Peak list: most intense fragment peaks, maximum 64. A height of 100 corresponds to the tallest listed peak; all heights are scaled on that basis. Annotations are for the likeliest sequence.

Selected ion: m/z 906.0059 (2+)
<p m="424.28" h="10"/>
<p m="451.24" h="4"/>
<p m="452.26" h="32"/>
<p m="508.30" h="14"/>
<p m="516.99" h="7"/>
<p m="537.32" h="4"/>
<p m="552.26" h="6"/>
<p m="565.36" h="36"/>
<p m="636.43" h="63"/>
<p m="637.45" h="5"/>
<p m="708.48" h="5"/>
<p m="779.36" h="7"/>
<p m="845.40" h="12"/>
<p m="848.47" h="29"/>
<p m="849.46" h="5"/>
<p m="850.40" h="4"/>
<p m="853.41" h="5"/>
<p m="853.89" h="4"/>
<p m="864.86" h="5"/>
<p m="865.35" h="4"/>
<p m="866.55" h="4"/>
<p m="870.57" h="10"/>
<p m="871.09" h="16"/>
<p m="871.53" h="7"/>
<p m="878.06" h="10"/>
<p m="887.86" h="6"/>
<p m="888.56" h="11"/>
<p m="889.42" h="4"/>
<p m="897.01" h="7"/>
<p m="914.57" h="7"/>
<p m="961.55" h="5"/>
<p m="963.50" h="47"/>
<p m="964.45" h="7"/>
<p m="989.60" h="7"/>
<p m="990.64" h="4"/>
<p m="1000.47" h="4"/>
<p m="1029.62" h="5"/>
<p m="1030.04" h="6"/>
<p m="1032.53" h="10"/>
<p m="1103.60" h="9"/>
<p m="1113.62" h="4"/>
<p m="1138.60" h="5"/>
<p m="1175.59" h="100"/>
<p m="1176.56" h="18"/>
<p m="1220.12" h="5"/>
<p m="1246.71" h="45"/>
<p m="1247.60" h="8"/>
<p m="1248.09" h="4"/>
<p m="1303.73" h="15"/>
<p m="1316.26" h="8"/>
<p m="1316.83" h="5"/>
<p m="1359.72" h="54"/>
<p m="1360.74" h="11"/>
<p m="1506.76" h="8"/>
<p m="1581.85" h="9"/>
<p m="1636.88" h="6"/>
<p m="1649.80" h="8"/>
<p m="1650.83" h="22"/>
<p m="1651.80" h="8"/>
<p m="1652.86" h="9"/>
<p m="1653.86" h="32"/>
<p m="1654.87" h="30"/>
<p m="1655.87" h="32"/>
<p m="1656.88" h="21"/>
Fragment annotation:
* 1175.59 = y11
* 636.43 = b3
* 1359.72 = y13
* 963.50 = y9
* 1246.71 = y12
* 565.36 = b2
* 452.26 = b1
* 848.47 = b5
* 1176.56 = y11 isotope
* 1303.73 = b10
* 508.30 = y4
* 1360.74 = y13 isotope
* 424.28 = a1
* 1032.53 = b7
* 1103.60 = b8
* 1247.60 = y12 isotope
* 897.01 = precursor-H2O++
* 779.36 = y7
* 964.45 = y9 isotope
* 1636.88 = b13
* 961.55 = b6
* 708.48 = y6
* 849.46 = b5 isotope
* 537.32 = a2
Suggested sequence: (+304.21)-FLAPDLAAAESFVR (99%)
Chemical formula: C78[13C]7H132N18[15N]2O23
Calculated mass: 1809.9950 Da
Mass error: +1.3 ppm
Cleavages seen: 9 of 13
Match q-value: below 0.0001
Protein's organism: Streptomyces formicae
Order not fixed by the main ion series: P4-D5, A9-E10, S11-V13

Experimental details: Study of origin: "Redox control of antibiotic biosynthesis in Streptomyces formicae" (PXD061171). The sample under study is from Streptomyces formicae. Sample conditions: material: whole-cell biomass; medium: SFM agar; time: 5 days growth. Protease: trypsin. Peptides were fragmented with CID and the spectra were recorded on Orbitrap Eclipse. Low-resolution MS/MS; allow 0.5 m/z on fragment masses.